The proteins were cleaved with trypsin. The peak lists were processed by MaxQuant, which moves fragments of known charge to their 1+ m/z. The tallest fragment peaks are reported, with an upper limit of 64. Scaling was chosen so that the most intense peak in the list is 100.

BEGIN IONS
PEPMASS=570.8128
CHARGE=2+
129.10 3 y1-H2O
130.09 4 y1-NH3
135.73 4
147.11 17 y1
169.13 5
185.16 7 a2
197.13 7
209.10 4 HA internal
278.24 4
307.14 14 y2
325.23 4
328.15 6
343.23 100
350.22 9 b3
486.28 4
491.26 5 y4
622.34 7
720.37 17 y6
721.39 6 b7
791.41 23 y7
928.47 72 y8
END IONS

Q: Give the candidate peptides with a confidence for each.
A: VLHATQAIC(cam)K - confident

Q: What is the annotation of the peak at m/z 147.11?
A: The peak at m/z 147.11 is assigned to y1, which represents the last residue (K), charge 1+.

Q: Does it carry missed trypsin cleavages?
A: It has none.

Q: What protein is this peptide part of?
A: Probable splicing factor, arginine/serine-rich 7 (LOC113503821, A0A7E5WLV7, Trichoplusia ni), residues 240 to 249.

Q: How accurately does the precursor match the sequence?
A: Taking 570.8133 as the calculated m/z, the error equals -0.9 ppm.